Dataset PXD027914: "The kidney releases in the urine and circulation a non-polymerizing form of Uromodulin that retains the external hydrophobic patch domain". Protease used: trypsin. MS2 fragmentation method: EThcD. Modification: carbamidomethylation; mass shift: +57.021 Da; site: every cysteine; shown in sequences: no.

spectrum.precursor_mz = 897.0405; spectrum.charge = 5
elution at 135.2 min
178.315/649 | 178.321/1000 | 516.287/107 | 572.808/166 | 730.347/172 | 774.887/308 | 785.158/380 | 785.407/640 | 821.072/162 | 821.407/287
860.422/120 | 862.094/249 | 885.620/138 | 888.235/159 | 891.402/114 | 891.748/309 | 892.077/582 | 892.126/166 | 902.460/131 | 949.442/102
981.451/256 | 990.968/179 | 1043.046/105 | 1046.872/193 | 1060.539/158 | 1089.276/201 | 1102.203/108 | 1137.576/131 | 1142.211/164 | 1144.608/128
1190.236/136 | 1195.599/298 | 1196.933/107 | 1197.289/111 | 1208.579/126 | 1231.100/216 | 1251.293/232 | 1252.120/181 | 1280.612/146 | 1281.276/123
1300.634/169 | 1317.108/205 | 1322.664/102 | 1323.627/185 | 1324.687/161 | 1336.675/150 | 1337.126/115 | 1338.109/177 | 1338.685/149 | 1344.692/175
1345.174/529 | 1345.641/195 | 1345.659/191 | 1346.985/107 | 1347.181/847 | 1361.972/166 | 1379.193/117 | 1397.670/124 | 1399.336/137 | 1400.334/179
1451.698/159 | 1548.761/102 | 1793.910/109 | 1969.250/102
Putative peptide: NRLDQDTSIHWHGIILPANMDGVPGLSFHGIAPDGM[Oxidation]YEYK
How sure: possible, 45%
Other contenders: NRLDQDTSIHWHGIILPANM[Oxidation]DGVPGLSFHGIAPDGMYEYK (unlikely, 10%)
Identified fragments (top candidate): y17++ at 949.44 | z18++ at 990.97 | b23+++ at 862.09 | c4+ at 516.29 | c7+ at 860.42 | c9+ at 1060.54 | c15++ at 902.46 | c18++ at 1043.05